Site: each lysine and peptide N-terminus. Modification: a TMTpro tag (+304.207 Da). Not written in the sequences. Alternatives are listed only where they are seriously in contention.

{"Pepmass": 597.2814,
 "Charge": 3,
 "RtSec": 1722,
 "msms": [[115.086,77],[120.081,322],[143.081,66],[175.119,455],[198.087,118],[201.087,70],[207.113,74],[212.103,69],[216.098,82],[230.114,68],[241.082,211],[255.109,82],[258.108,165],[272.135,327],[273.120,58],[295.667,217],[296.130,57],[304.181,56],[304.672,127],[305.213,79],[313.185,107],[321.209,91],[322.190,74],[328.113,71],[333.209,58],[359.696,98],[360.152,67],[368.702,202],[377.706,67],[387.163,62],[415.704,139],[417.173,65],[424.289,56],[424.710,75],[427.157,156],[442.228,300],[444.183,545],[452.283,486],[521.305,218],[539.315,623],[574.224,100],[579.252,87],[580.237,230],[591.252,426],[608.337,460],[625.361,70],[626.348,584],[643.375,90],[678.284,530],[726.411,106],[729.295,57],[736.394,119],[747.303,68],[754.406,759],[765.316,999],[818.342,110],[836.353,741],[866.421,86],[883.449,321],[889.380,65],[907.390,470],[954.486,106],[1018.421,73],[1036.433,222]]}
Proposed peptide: FSSQEAASSFGDD(-h2o)R
ID confidence: high, 85%
Other contenders: none close
PTMs: dehydration on D13; Chemical formula: C70[13C]7H113N19[15N]2O28; Calculated monoisotopic mass: 1788.8239 Da; Error: -0.9 ppm; Share of listed intensity explained: 80%; Backbone bonds with an ion: 13 of 13; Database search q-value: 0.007; Stretches of unproven order: none
Peaks accounted for: 115.086 [int. AA-CO] | 120.081 [imm(F)] | 143.081 [int. AA] | 175.119 [y1] | 198.087 [int. SQ-H2O] | 201.087 [int. EA] | 212.103 [int. AAS-H2O] | 216.098 [int. SQ] | 230.114 [int. AAS] | 255.109 [y2-NH3] | 258.108 [int. QE] | 272.135 [y2] | 296.130 [y5(2+)] | 305.213 [intact tag] | 387.163 [y3] | 424.289 [a1] | 427.157 [y4-NH3] | 444.183 [y4] | 452.283 [b1] | 521.305 [b2-H2O] | 539.315 [b2] | 574.224 [y5-NH3] | 591.252 [y5] | 608.337 [b3-H2O] | 626.348 [b3] | 678.284 [y6] | 726.411 [a4] | 736.394 [b4-H2O] | 747.303 [y7-H2O] | 754.406 [b4] | 765.316 [y7] | 818.342 [y8-H2O] | 836.353 [y8] | 866.421 [b5-NH3] | 883.449 [b5] | 889.380 [y9-H2O] | 907.390 [y9] | 954.486 [b6] | 1018.421 [y10-H2O] | 1036.433 [y10]

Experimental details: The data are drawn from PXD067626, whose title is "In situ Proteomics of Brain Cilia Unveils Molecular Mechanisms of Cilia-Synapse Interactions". The sample material stems from Mus musculus. Sample conditions: extract: streptavidin-enriched biotinylated proteins; fraction: fraction 2. The digesting enzyme was trypsin. Fragment ions were generated by HCD.